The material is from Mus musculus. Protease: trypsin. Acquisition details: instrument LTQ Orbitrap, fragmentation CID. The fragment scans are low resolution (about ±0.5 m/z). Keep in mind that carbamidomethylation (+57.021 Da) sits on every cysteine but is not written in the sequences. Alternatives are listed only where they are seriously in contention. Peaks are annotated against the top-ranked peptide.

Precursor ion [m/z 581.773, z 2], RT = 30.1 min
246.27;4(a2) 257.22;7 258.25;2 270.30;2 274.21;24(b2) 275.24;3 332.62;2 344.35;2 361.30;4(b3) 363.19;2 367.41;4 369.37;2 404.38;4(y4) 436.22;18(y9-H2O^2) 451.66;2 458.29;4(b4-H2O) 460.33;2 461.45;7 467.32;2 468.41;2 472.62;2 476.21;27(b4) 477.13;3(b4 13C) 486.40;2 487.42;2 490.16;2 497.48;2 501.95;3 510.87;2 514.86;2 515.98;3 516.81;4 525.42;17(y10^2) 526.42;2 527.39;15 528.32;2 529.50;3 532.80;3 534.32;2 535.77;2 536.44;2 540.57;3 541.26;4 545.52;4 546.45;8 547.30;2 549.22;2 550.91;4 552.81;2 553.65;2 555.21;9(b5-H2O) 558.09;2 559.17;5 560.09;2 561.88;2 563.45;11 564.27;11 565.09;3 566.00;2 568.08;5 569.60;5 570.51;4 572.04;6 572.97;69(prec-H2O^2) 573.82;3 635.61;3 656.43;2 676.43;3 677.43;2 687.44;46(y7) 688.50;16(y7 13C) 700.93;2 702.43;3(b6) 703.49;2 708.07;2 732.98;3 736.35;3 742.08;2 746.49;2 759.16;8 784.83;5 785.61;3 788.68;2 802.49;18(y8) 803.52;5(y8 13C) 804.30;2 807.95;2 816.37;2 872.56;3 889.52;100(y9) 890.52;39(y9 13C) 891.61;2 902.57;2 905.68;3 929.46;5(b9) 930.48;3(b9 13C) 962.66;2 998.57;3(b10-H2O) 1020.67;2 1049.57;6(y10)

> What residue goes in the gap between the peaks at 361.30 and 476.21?
The spacing of 114.91 matches aspartate (D), whose residue mass is 115.03.

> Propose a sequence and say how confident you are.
{"LCSDPEGGLSK": "confident, 99%"}